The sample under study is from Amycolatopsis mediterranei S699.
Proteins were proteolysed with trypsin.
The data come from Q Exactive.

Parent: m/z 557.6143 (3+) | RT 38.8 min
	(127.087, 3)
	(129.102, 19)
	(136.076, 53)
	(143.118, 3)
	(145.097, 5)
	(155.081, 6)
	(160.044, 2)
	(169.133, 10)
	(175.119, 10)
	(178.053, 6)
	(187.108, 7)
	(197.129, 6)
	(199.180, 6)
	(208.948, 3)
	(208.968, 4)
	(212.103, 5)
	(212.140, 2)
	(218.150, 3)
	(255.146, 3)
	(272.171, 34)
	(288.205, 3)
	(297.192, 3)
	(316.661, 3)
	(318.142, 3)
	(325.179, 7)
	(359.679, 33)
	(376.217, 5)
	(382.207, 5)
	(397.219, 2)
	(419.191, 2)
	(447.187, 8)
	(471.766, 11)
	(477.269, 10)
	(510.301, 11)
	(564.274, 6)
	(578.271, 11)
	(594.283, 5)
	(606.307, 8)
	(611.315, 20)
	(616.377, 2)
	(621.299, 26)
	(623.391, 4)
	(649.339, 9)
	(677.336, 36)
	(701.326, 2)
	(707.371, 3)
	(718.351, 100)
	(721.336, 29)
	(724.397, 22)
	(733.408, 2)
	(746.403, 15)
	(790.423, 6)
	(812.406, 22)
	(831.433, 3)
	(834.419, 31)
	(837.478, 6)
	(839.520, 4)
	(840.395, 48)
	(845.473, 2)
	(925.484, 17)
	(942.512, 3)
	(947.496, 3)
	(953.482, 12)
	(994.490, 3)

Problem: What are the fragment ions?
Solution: 127.087 internal PG-CO | 136.076 imm Y | 155.081 internal PG | 175.119 y1 | 255.146 y2-NH3 | 272.171 y2 | 318.142 internal PGY | 359.679 y6²⁺ | 447.187 internal PGYE | 564.274 y4 | 578.271 b5 | 621.299 y5 | 649.339 a6 | 677.336 b6 | 701.326 y6-NH3 | 718.351 y6 | 812.406 a7 | 831.433 y7 | 840.395 b7 | 925.484 a8 | 953.482 b8 | 994.490 y8

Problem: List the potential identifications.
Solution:
* SRYNGVYLPGYEPR | 0.99

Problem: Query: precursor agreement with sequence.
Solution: Compared with the calculated m/z (557.6144), the error amounts to -0.1 ppm.

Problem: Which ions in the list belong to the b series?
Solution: b5, b6, b7 and b8.